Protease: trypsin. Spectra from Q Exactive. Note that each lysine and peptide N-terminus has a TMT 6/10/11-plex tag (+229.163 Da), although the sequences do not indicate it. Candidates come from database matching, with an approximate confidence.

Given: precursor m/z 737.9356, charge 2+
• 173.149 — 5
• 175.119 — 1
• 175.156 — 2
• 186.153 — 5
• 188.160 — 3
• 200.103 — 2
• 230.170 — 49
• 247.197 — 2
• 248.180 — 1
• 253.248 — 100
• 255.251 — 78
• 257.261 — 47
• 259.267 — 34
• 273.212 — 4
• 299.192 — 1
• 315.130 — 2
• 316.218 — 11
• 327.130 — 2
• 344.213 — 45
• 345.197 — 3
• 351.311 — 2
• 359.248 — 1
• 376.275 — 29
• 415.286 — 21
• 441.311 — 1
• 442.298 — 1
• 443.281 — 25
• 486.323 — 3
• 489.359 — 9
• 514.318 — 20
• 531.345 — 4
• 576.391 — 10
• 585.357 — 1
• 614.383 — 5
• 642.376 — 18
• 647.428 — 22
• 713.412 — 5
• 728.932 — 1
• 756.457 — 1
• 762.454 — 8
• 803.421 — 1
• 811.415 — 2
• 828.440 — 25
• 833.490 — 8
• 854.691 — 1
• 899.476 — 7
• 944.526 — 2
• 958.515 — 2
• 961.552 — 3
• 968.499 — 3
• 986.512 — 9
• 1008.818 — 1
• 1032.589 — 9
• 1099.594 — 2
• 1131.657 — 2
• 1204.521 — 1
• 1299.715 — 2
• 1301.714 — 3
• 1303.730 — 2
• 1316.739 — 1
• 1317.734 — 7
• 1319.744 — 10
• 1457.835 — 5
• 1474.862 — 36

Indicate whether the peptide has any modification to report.
No, none.

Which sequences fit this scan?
{"NVAQADASIK": "99%"}

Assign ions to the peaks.
internal AQ at 200.103, intact tag at 230.170, internal QAD at 315.130, a1 at 316.218, b1 at 344.213, y1-NH3 at 359.248, y1 at 376.275, a2 at 415.286, b2 at 443.281, a3 at 486.323, y2 at 489.359, b3 at 514.318, y3 at 576.391, a4 at 614.383, b4 at 642.376, y4 at 647.428, b5 at 713.412, p-H2O++ at 728.932, y5 at 762.454, b6-NH3 at 811.415, b6 at 828.440, y6 at 833.490, b7 at 899.476, y7-NH3 at 944.526, a8 at 958.515, y7 at 961.552, b8-H2O at 968.499, b8 at 986.512, y8 at 1032.589, b9 at 1099.594, y9 at 1131.657, p at 1474.862

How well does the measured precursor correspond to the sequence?
Error in ppm: +0.7 (calculated m/z 737.9351).